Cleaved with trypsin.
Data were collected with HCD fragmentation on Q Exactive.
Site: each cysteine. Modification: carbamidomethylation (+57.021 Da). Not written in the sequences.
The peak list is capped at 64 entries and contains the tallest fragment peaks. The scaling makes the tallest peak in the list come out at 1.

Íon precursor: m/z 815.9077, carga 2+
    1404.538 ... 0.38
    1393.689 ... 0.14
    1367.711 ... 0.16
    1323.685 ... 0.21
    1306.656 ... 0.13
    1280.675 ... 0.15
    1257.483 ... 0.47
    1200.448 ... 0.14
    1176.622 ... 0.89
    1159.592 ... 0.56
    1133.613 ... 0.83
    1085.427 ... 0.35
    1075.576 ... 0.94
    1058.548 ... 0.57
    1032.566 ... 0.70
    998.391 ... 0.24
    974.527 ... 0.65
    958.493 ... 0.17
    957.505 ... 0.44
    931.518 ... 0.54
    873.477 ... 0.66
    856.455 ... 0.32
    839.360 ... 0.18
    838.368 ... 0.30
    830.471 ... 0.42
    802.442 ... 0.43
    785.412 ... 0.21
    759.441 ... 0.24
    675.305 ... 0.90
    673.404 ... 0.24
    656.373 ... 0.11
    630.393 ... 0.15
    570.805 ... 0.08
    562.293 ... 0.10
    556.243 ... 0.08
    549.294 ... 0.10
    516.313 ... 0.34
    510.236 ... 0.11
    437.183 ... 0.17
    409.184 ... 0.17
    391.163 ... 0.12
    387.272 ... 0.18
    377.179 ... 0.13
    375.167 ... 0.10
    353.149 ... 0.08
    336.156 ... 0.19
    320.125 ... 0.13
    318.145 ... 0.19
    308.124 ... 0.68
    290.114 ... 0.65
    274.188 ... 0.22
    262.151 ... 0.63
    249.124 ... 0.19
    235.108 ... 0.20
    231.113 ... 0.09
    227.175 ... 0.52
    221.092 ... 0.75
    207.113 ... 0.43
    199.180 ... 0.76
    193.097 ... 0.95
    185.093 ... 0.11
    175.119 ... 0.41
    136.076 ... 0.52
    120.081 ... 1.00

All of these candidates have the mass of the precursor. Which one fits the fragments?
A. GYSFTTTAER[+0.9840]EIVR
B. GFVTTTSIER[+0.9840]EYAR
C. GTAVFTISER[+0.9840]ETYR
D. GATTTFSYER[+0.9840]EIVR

Answer: A

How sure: 90%
Labelled peaks: 120.08 = immonium F, 136.08 = immonium Y, 175.12 = y1, 193.10 = a2, 207.11 = internal SF-CO, 221.09 = b2, 231.11 = internal FT-H2O, 235.11 = internal SF, 249.12 = internal FT, 274.19 = y2, 290.11 = b3-H2O, 308.12 = b3, 318.15 = internal SFT-H2O, 336.16 = internal SFT, 387.27 = y3, 437.18 = b4-H2O, 516.31 = y4, 556.24 = b5, 656.37 = y5-NH3, 673.40 = y5, 785.41 = y6-NH3, 802.44 = y6, 856.46 = y7-NH3, 873.48 = y7, 957.51 = y8-NH3, 974.53 = y8, 1058.55 = y9-NH3, 1075.58 = y9, 1159.59 = y10-NH3, 1176.62 = y10, 1306.66 = y11-NH3, 1323.69 = y11, 1393.69 = y12-NH3